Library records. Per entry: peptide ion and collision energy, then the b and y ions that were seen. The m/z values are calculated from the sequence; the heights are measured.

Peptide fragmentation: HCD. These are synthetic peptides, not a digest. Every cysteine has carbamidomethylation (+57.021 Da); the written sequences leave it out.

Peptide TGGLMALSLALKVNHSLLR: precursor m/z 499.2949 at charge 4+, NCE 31
159.076: 32 b2
175.119: 22 y1
216.098: 38 b3
288.203: 6 y2
313.193: 2 y5 2+
329.182: 9 b4
370.214: 2 y6 2+
401.287: 8 y3
419.748: 4 y7 2+
421.935: 5 y11 3+
450.945: 3 y12 3+
460.222: 6 b5
483.796: 27 y8 2+
488.319: 21 y4
488.640: 2 y13 3+
512.319: 5 y14 3+
531.260: 9 b6
540.338: 31 y9 2+
555.999: 3 y15 3+
575.856: 58 y10 2+
625.378: 11 y5
632.398: 32 y11 2+
675.914: 100 y12 2+
732.456: 52 y13 2+
739.421: 29 y6
767.975: 59 y14 2+
833.495: 27 y15 2+
838.489: 36 y7
915.497: 2 b10
966.584: 20 y8
1079.668: 9 y9
1150.705: 6 y10

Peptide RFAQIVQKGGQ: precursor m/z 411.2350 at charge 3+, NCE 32
147.076: 17 y1
195.111: 2 y4 2+
204.098: 2 y2
252.140: 4 b4 2+
261.119: 3 y3
304.177: 12 b2
308.674: 1 y6 2+
375.214: 31 b3
389.214: 34 y4
503.272: 100 b4
517.273: 25 y5
616.357: 52 b5
715.425: 3 b6
729.425: 2 y7
843.484: 2 b7

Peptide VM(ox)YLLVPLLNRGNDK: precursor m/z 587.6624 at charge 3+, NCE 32
147.113: 5 y1
247.111: 35 b2
262.140: 2 y2
410.174: 15 b3
513.788: 92 y9 2+
523.258: 6 b4
563.322: 22 y10 2+
619.864: 16 y11 2+
636.343: 4 b5
676.406: 12 y12 2+
703.348: 7 y6
757.938: 22 y13 2+
816.432: 10 y7
831.456: 4 y14 2+
929.516: 5 y8
1026.569: 100 y9
1125.637: 9 y10
1238.722: 5 y11

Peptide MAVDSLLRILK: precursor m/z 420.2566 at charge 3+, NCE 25
147.113: 7 y1
203.085: 16 b2
260.197: 3 y2
302.153: 1 b3
421.795: 14 y7 2+
479.308: 22 y8 2+
528.842: 69 y9 2+
529.382: 3 y4
564.361: 100 y10 2+
642.466: 6 y5
755.550: 3 y6
842.582: 6 y7
957.609: 11 y8

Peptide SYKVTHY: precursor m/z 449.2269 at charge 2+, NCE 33
182.081: 48 y1
251.103: 16 b2
319.140: 86 y2
324.179: 25 y5 2+
358.690: 5 b6 2+
379.198: 4 b3
405.711: 15 y6 2+
420.188: 65 y3
478.266: 11 b4
519.256: 66 y4
579.314: 10 b5
647.351: 100 y5
716.373: 10 b6
810.414: 5 y6

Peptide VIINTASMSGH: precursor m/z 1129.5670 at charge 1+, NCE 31
156.077: 47 y1
213.098: 38 y2
213.160: 25 b2
300.130: 67 y3
326.244: 11 b3
431.171: 52 y4
440.287: 12 b4
518.203: 100 y5
541.334: 16 b5
589.240: 47 y6
612.372: 13 b6
690.288: 33 y7
699.404: 8 b7
804.331: 38 y8
830.444: 6 b8
917.415: 34 y9

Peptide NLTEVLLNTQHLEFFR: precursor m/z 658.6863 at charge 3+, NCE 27
175.119: 2 y1
228.134: 19 b2
322.187: 2 y2
329.182: 4 b3
424.724: 1 y6 2+
458.225: 2 b4
469.256: 3 y3
539.277: 4 y8 2+
557.293: 2 b5
596.299: 12 y9 2+
598.298: 4 y4
652.841: 22 y10 2+
670.377: 1 b6
709.383: 31 y11 2+
711.382: 5 y5
758.917: 32 y12 2+
823.438: 34 y13 2+
848.441: 7 y6
873.962: 100 y14 2+
930.504: 2 y15 2+
976.500: 4 y7
1077.548: 4 y8
1191.591: 10 y9
1304.675: 5 y10
1417.759: 2 y11